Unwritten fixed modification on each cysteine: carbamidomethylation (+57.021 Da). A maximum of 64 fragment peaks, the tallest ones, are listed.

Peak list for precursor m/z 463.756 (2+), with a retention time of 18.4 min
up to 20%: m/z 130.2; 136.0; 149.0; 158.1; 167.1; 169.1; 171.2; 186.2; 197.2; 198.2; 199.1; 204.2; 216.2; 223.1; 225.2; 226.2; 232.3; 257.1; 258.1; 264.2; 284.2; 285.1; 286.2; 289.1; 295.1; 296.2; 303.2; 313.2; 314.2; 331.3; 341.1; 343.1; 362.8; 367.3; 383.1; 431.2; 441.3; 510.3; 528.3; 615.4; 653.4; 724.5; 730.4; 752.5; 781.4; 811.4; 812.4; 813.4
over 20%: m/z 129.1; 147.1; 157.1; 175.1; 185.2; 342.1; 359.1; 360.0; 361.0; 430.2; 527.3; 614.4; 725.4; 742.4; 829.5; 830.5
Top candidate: PSQSPVVGR (confidence 0.99)
Molecular formula: C39H67N13O13 | Calculated mass: 925.4981 Da | Explained intensity: 52% | From protein: Arf-GAP domain and FG repeat-containing protein 1 (AGFG1, P52594) | Location: 178-186 | Neutral mass: 925.497 Da | Residues the ladder does not order: none
Assigned peaks: 157.1 = a2, 167.1 = b2-18, 175.1 = y1, 185.2 = b2, 232.3 = y2, 264.2 = y5(2+), 285.1 = a3, 295.1 = b3-18, 313.2 = b3 or y3-18, 314.2 = y3-17, 331.3 = y3, 362.8 = y7-18(2+), 383.1 = b4-17, 430.2 = y4, 510.3 = y5-17, 527.3 = y5, 528.3 = y5 iso1, 614.4 = y6, 615.4 = y6 iso1, 725.4 = y7-17, 742.4 = y7, 811.4 = y8-18, 829.5 = y8, 830.5 = y8 iso1

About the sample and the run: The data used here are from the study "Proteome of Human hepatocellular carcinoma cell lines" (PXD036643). Species of origin: Homo sapiens. Sample conditions: run type: fraction series; strain: HCCLM3; material: cultured cells; health: hepatocellular carcinoma; medium: DMEM with 10% fetal bovine serum; extract: whole-cell lysate tryptic peptides, high-pH reversed-phase fractionated; fraction: 3. Proteins were digested with trypsin. Which instrument and fragmentation? Q Exactive HF and HCD. Fragment masses are of low resolution, good to about 0.5 m/z.